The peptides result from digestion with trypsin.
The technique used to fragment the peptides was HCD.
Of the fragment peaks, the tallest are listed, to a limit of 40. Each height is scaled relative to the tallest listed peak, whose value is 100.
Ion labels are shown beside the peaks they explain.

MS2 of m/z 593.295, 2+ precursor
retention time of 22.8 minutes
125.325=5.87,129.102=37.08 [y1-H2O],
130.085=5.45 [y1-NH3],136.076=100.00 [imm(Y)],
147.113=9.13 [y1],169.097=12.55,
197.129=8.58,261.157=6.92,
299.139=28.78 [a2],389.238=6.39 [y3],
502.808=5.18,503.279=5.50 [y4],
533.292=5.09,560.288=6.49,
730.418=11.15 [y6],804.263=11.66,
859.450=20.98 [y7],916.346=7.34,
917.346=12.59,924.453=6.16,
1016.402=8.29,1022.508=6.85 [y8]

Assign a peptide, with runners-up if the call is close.
YYENINIEK (99%)

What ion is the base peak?
Peak m/z 136.076 -> imm(Y): the immonium ion of tyrosine.

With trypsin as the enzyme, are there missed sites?
No missed cleavages.